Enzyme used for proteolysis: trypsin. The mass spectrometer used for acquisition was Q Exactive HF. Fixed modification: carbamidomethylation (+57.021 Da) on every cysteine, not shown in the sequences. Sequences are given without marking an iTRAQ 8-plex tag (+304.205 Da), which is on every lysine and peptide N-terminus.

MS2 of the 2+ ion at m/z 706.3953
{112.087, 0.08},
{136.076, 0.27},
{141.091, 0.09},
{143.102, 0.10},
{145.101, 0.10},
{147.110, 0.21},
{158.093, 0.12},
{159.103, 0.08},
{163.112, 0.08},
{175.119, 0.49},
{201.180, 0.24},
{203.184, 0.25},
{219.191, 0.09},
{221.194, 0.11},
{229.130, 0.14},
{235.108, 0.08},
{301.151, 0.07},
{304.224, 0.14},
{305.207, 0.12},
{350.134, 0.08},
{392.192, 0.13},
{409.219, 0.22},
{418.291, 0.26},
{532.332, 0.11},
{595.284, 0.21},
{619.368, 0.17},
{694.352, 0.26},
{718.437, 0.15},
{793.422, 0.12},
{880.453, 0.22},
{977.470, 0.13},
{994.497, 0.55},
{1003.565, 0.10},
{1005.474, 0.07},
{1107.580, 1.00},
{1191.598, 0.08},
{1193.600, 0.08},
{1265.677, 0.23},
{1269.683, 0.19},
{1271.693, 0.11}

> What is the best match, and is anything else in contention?
LNSVVGEYAR
Estimated probability: 99%
Other possibilities: none in contention

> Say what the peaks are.
175.12 y1
409.22 y3
595.28 y5
694.35 y6
793.42 y7
880.45 y8
994.50 y9
418.29 b1
532.33 b2
619.37 b3
718.44 b4
1003.57 b7
158.09 y1-NH3
229.13 y2-NH3
392.19 y3-NH3
977.47 y9-NH3
235.11 internal-YA
301.15 internal-NSV
350.13 internal-GEY
112.09 imm(R-NH3)
136.08 imm(Y)